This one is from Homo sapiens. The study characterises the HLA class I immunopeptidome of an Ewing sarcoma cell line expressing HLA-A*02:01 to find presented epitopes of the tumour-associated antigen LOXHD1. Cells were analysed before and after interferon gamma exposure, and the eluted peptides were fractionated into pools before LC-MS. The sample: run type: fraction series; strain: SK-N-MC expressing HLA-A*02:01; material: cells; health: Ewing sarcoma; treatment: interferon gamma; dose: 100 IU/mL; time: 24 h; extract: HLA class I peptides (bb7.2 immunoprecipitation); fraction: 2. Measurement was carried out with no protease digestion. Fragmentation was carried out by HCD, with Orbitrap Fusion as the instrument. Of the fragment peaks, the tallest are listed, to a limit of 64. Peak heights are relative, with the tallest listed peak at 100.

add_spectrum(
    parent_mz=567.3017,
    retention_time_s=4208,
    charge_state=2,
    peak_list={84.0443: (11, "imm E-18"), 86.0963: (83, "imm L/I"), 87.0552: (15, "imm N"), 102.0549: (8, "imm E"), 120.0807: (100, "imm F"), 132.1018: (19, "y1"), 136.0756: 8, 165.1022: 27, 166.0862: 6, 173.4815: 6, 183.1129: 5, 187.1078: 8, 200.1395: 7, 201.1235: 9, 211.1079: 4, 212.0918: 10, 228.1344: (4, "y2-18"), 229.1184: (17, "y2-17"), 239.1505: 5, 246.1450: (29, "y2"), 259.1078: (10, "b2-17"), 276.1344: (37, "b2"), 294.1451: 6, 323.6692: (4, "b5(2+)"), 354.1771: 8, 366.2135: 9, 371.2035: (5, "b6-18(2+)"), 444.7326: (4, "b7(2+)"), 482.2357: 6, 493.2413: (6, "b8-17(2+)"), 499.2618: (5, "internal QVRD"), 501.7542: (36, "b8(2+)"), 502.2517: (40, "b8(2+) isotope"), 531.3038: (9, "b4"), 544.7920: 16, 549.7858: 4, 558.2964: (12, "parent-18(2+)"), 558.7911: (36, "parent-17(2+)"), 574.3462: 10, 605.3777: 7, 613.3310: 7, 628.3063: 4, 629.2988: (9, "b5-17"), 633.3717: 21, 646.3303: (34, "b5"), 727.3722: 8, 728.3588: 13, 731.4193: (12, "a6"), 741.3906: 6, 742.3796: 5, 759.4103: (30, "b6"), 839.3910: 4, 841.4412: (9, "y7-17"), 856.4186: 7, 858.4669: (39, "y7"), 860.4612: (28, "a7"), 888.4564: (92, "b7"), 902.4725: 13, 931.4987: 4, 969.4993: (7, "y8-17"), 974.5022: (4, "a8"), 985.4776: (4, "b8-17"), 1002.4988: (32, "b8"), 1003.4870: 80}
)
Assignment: FQVRDIENL
Probability correct: 99%
Theoretical neutral mass: 1132.5877 Da | Error: +1.0 ppm | Matched intensity: 70% | From protein: Amino acid transporter heavy chain SLC3A2 (SLC3A2, P08195) | Residues whose order the peaks leave open: F1-Q2, V3-R4